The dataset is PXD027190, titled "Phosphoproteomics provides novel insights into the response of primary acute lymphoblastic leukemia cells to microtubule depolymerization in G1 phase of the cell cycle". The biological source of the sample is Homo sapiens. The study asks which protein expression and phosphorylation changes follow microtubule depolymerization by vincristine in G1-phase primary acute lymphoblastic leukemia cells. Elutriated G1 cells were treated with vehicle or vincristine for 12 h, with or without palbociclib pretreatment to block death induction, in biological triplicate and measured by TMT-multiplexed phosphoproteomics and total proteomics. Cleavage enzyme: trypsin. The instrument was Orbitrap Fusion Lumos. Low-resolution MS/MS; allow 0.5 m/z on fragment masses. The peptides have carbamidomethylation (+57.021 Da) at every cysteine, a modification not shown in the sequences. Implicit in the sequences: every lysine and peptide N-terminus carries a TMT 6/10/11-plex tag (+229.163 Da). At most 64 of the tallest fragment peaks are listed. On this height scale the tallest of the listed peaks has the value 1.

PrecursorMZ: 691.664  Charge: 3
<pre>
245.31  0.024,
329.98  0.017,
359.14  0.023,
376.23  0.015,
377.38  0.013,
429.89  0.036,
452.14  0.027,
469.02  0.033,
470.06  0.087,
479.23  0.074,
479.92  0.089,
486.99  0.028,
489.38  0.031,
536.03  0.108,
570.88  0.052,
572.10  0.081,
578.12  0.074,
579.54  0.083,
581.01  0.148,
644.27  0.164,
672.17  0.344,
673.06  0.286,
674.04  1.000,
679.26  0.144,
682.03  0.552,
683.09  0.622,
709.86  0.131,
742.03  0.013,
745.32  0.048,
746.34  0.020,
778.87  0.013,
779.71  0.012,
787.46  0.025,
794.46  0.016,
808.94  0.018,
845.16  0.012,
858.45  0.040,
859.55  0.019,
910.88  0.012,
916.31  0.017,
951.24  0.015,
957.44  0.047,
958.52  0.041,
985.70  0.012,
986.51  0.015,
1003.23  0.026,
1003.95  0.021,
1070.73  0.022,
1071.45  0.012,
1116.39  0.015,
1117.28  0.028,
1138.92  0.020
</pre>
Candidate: SGLEELVLSEM(ox)NS(ph)PSR (90%)
Molecular formula: C80[13C]4H143N21[15N]O34PS
Intensity explained: 13%
Bond coverage: 7 of 15
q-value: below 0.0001
Precursor neutral mass: 2071.970 Da
Order not shown by the fragments: S1-E5, M11-S13, P14-R16
Ions assigned: b(10)++ (644.27); b(8)++ (536.03); b(9)++ (579.54); b(5) (745.32); b(7) (957.44); b(6) (858.45); y(8) (1003.23); y(6) (787.46); y(3) (359.14); b(8) (1070.73); b(5) M+1 (746.34); b(6) M+1 (859.55); y(9) (1116.39)